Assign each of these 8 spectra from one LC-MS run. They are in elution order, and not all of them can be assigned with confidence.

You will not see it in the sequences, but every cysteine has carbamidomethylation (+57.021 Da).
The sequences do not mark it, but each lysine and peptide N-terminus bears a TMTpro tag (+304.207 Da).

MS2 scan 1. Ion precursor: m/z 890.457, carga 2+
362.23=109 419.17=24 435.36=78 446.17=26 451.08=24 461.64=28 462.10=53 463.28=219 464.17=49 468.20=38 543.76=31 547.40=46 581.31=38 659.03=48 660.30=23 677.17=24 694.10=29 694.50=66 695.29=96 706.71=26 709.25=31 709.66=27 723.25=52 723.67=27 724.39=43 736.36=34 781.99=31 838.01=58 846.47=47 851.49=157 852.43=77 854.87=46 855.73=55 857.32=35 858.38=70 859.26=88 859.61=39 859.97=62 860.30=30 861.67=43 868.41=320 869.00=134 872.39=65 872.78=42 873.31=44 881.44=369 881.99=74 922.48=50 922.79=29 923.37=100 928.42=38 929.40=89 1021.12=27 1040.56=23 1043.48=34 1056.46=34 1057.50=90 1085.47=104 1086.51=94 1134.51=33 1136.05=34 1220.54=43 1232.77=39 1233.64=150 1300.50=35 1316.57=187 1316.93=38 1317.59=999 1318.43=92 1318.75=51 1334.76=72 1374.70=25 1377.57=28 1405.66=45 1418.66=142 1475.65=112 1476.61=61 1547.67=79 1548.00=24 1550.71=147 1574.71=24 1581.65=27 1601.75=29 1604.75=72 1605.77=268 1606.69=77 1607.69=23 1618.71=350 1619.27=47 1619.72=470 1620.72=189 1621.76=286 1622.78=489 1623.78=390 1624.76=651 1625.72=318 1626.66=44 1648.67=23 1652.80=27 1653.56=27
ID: GTPYQ(deam)AYFTAAER
Confidence in the match: probable, 90%
Mods: deamidation on Q5
Molecular formula: C75[13C]7H119N17[15N]2O25
Calculated monoisotopic mass: 1778.8800 Da
Matched intensity: 33%
Protein match: FAD-dependent oxidoreductase (KY5_5986c, A0A291QHP9)
Location: 377-389
Observed mass: 1778.899 Da
Peak annotations: {"y4": 446.17, "y5": 547.40, "y7": 857.32, "y8": 928.42, "y9": 1057.50, "y10": 1220.54, "y11": 1317.59, "y12": 1418.66, "b1": 362.23, "b2": 463.28, "b6": 923.37, "b8": 1233.64, "b9": 1334.76, "b10": 1405.66, "b12": 1605.77, "y9-NH3": 1040.56, "b9-H2O": 1316.57, "a2": 435.36, "a4": 695.29, "prec-H2O++": 881.44, "b2 iso1": 464.17, "y11 iso1": 1318.43, "b12 iso1": 1606.69}

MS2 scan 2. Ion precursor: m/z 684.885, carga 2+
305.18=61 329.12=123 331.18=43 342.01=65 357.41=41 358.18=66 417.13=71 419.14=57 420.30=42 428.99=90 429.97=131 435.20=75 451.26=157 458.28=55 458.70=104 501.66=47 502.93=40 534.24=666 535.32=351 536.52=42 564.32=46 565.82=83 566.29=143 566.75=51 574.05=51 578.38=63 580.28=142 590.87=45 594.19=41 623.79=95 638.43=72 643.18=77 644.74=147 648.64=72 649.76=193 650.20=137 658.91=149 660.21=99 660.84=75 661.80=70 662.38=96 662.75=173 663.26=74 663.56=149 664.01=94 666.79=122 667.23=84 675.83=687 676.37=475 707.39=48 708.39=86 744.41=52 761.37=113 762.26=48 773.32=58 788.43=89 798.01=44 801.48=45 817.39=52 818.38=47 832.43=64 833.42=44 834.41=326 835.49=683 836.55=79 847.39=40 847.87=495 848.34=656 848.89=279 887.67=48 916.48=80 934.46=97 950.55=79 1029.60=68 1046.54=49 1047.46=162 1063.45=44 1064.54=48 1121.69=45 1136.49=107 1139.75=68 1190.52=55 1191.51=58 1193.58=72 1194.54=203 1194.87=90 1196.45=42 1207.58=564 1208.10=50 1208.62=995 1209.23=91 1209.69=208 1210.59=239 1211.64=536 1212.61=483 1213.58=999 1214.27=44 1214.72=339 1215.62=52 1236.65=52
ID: NDQVATLFR with an M+1 precursor
Confidence in the match: probable, 90%
Mods: only the fixed ones
Molecular formula: C54[13C]7H99N15[15N]2O18
Calculated monoisotopic mass: 1366.7530 Da
Matched intensity: 17%
Protein match: Argininosuccinate lyase (argH, A0A291Q4E4)
Location: 118-126
Observed mass: 1367.755 Da (M+1 peak)
Peak annotations: {"y3": 435.20, "y7": 834.41, "b1": 419.14, "b2": 534.24, "b3": 662.38, "b4": 761.37, "b5": 832.43, "b7": 1046.54, "b8": 1193.58, "y2-NH3": 305.18, "y7-NH3": 817.39, "b4-NH3": 744.41, "b6-NH3": 916.48, "b7-NH3": 1029.60, "prec-H2O++": 675.83, "b4 iso1": 762.26, "b5 iso1": 833.42}

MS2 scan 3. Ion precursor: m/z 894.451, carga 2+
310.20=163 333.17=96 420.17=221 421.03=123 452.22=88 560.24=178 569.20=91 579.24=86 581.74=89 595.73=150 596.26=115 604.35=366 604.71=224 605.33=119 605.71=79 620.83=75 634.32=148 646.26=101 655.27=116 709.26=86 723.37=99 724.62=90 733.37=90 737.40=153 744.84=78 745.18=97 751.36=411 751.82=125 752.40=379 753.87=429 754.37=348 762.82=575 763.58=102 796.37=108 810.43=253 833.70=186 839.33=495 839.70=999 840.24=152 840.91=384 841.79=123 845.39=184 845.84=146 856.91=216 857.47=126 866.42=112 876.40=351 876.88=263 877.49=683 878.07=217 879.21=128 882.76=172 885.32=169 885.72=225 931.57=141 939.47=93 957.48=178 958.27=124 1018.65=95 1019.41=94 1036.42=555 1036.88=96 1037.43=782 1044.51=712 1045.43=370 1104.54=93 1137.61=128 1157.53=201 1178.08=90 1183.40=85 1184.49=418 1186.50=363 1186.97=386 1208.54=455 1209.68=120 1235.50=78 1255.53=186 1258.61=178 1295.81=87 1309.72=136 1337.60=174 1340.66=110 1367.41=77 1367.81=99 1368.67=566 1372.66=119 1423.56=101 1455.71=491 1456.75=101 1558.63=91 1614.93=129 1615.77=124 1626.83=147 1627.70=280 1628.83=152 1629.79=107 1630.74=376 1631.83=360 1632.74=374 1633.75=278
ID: DLAFPYAQEDTGR with an M+1 precursor
Confidence in the match: possible, 45%
Also possible: DLAFPYAQ(deam)EDTGR, unlikely, 10%; other, possible, 45%
Observed mass: 1786.887 Da (M+1 peak)
Peak annotations (top candidate): {"y3": 333.17, "y8": 939.47, "y9": 1036.42, "y10": 1183.40, "y12": 1367.81, "b1": 420.17, "b3": 604.35, "b4": 751.36, "y5-NH3": 560.24, "b4-H2O": 733.37, "a4": 723.37}

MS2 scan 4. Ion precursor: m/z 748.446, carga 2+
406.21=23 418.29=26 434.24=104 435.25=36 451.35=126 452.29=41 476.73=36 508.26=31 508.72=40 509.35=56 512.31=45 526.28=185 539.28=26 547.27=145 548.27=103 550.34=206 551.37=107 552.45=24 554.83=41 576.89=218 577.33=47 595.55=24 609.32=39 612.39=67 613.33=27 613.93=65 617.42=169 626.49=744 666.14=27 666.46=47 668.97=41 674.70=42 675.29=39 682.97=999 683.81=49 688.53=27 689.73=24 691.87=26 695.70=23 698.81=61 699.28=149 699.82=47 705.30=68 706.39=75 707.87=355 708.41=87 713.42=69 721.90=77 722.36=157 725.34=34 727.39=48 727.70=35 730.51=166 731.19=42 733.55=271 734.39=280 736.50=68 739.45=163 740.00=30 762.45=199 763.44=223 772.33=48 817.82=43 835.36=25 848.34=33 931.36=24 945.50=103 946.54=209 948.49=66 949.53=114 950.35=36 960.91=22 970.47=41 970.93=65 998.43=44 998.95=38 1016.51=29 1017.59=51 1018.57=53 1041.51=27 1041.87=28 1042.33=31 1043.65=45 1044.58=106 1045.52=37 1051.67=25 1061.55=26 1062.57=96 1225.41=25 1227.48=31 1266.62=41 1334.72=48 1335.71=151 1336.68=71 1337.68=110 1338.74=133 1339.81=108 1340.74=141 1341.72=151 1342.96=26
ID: ELWPDVK with an M+1 precursor
Confidence in the match: possible, 40%
Also possible: other, possible, 60%
Observed mass: 1494.877 Da (M+1 peak)
Peak annotations: {"y1": 451.35, "y2": 550.34, "y4": 762.45, "y5": 948.49, "y6": 1061.55, "b1": 434.24, "b2": 547.27, "b3": 733.55, "b5": 945.50, "b6": 1044.58, "y6-H2O": 1043.65, "a1": 406.21, "b1 iso1": 435.25, "y1 iso1": 452.29, "b6 iso1": 1045.52}

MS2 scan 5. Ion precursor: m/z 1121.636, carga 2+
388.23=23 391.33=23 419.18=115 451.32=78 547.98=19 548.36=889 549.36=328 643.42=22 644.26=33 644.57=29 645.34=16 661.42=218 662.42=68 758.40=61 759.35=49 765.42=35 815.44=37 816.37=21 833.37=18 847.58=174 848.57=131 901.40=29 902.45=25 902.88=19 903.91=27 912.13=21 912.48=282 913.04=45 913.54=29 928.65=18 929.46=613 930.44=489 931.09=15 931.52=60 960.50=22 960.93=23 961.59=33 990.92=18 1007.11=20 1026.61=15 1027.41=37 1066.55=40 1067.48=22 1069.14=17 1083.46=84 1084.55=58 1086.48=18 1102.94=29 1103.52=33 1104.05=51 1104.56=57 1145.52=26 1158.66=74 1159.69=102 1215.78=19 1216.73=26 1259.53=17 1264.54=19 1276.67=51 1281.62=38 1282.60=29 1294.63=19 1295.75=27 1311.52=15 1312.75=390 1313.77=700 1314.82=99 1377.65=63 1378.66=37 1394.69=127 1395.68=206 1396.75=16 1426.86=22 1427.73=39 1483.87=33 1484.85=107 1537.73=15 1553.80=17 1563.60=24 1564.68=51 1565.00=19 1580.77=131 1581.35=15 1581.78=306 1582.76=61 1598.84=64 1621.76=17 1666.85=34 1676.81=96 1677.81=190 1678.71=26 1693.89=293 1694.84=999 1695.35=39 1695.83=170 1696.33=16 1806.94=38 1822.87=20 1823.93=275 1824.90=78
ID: NPQN(deam)GNPGPTLWLPK
Confidence in the match: possible, 50%
Also possible: NPQNGN(deam)PGPTLWLPK, possible, 40%
Protein match: Probable cytochrome c oxidase subunit 2 (KY5_2141c, A0A291Q615)
Location: 185-199
Observed mass: 2241.257 Da
Peak annotations (top candidate): {"y1": 451.32, "y2": 548.36, "y3": 661.42, "y4": 847.58, "y5": 960.50, "y7": 1158.66, "y9": 1312.75, "y10": 1426.86, "y11": 1483.87, "y12": 1598.84, "y14": 1823.93, "b1": 419.18, "b3": 644.26, "b4": 759.35, "b5": 816.37, "b7": 1027.41, "b8": 1084.55, "b10": 1282.60, "b11": 1395.68, "b12": 1581.78, "b13": 1694.84, "y3-H2O": 643.42, "y9-NH3": 1295.75, "y12-H2O": 1580.77, "y14-NH3": 1806.94, "b8-H2O": 1066.55, "b10-H2O": 1264.54, "b11-H2O": 1377.65, "b12-NH3": 1564.68, "b13-H2O": 1676.81, "b13-NH3": 1677.81, "a1": 391.33, "a13": 1666.85, "b6-H2O or y14++": 912.48, "y2 iso1": 549.36, "y3 iso1": 662.42, "b11 iso1": 1396.75, "b12 iso1": 1582.76, "b13-NH3 iso1": 1678.71, "y14 iso1": 1824.90}

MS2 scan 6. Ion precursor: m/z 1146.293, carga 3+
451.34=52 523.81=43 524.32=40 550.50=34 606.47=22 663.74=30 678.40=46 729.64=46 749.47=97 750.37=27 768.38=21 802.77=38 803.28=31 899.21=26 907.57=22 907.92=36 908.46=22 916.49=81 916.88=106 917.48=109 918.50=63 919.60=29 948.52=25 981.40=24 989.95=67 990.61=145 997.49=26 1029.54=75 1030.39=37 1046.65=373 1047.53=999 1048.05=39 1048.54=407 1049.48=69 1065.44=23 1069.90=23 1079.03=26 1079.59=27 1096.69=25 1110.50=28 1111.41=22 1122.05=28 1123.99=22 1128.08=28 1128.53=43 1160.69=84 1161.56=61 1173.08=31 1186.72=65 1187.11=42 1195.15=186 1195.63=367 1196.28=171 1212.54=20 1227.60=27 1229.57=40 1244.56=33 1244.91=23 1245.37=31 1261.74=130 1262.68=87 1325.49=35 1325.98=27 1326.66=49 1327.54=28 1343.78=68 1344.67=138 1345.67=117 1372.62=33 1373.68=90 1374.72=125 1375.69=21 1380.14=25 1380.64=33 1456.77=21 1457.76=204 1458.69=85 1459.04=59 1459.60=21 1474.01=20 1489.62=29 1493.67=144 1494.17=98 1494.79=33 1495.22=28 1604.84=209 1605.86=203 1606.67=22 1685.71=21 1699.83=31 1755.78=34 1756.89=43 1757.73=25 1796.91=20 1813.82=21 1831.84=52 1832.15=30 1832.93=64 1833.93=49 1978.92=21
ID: AN(deam)GGNQTVPTVLFPDGSTLTNPSLAQVK with an M+1 precursor
Confidence in the match: likely, 70%
Also possible: ANGGN(deam)QTVPTVLFPDGSTLTNPSLAQVK with an M+1 precursor, unlikely, 15%; other, unlikely, 15%
Protein match: Putative GLUTAREDOXIN PROTEIN (KY5_5307c, A0A291QFV6)
Location: 48-75
Observed mass: 3435.857 Da (M+1 peak)
Peak annotations (top candidate): {"y1": 451.34, "y2": 550.50, "y3": 678.40, "y4": 749.47, "y7": 1046.65, "y7++": 523.81, "y8": 1160.69, "y9": 1261.74, "y10": 1374.72, "y15++": 916.88, "y16++": 989.95, "y20++": 1195.15, "b7": 948.52, "b8": 1047.53, "b11": 1344.67, "b12": 1457.76, "b13": 1604.84, "b27++": 1493.67, "b10-H2O": 1227.60, "b11-H2O": 1326.66, "y4 iso1": 750.37, "y8 iso1": 1161.56, "y9 iso1": 1262.68, "b11-H2O iso1": 1327.54, "b11 iso1": 1345.67, "y10 iso1": 1375.69, "b12 iso1": 1458.69, "b13 iso1": 1605.86}

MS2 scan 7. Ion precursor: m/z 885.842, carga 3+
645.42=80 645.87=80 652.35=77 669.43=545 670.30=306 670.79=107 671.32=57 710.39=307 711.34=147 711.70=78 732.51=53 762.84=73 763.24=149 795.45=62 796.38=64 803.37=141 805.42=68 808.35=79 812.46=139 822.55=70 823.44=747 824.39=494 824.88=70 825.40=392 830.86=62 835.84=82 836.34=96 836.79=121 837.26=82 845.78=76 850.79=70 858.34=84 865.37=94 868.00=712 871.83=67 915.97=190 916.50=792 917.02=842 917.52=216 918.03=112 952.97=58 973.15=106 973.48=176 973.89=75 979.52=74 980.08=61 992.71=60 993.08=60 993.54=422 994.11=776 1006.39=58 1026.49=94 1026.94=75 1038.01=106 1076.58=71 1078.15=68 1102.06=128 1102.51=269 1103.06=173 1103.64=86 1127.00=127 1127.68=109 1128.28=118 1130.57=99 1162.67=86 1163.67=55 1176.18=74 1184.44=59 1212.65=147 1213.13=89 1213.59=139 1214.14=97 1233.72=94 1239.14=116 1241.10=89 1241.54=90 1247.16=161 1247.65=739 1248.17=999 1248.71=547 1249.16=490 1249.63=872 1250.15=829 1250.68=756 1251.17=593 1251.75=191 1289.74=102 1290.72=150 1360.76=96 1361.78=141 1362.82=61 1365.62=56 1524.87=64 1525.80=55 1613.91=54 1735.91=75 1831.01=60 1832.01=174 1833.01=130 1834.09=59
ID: FEELPPLYAGMKPGILGGR with an M+2 precursor
Confidence in the match: probable, 85%
Also possible: other, unlikely, 15%
Mods: only the fixed ones
Molecular formula: C111[13C]14H199N25[15N]4O31S
Calculated monoisotopic mass: 2652.4959 Da
Matched intensity: 26%
Protein match: 3-oxoacyl-[acyl-carrier-protein] synthase, KASII (KY5_4558c, A0A291QDI7)
Location: 46-64
Observed mass: 2654.504 Da (M+2 peak)
Peak annotations: {"y7": 669.43, "y10": 1289.74, "y10++": 645.87, "y11": 1360.76, "y14++": 868.00, "y15": 1831.01, "y15++": 916.50, "b3": 710.39, "b4": 823.44, "b7": 1130.57, "b10++": 711.70, "b12++": 993.54, "b15++": 1127.00, "y7-NH3": 652.35, "b4-H2O": 805.42, "a4": 795.45, "y7 iso1": 670.30, "b3 iso1": 711.34, "b4 iso1": 824.39}

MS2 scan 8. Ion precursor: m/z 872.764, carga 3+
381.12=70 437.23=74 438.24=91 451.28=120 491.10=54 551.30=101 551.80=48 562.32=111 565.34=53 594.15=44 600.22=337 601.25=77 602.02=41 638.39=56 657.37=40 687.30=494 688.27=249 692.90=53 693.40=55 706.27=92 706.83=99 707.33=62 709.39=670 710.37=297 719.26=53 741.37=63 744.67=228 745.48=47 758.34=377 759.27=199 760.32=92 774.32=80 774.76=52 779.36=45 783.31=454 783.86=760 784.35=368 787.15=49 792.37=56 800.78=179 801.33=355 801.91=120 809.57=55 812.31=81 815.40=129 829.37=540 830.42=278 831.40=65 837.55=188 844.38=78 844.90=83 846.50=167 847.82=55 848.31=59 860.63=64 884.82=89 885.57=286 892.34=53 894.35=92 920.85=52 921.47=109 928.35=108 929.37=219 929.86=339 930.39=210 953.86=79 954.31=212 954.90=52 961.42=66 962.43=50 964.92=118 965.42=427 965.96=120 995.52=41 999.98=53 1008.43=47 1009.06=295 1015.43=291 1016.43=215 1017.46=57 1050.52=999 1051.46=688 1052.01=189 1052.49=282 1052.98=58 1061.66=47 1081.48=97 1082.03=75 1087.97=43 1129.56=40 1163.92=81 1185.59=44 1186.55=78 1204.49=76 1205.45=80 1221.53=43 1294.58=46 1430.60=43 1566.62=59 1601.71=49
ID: WAFPDEPGPEGLSVAASYFDR with an M+1 precursor
Confidence in the match: confident, 99%
Mods: only the fixed ones
Molecular formula: C115[13C]7H172N26[15N]2O36
Calculated monoisotopic mass: 2614.2665 Da
Matched intensity: 59%
Protein match: SAM-dependent methyltransferase (KY5_1953, A0A291Q5F5)
Location: 180-200
Observed mass: 2615.270 Da (M+1 peak)
Peak annotations: {"y3": 437.23, "y4": 600.22, "y5": 687.30, "y6": 758.34, "y7": 829.37, "y8": 928.35, "y9": 1015.43, "y11": 1185.59, "y13++": 706.27, "y15++": 783.86, "y16++": 847.82, "y18++": 954.31, "b2": 562.32, "b3": 709.39, "b5": 921.47, "b6": 1050.52, "b8": 1204.49, "b10": 1430.60, "b11++": 744.67, "b12++": 801.33, "b13++": 844.90, "b14++": 894.35, "b15++": 929.86, "b16++": 965.42, "b19++": 1163.92, "y6-NH3": 741.37, "y7-NH3": 812.31, "b7-H2O": 1129.56, "b8-H2O": 1186.55, "y4 iso1": 601.25, "y5 iso1": 688.27, "b3 iso1": 710.37, "y6 iso1": 759.27, "y7 iso1": 830.42, "y9 iso1": 1016.43, "b6 iso1": 1051.46}

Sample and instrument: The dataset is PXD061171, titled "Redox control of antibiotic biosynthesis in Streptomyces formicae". The sample is from Streptomyces formicae. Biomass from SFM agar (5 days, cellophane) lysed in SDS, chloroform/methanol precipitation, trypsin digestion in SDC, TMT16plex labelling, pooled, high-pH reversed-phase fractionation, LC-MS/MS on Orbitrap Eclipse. Sample details: material: whole-cell biomass; medium: SFM agar; time: 5 days growth. Proteins were digested with trypsin. Peptides were fragmented with CID and the spectra were recorded on Orbitrap Eclipse. Fragment tolerance: 0.5 m/z.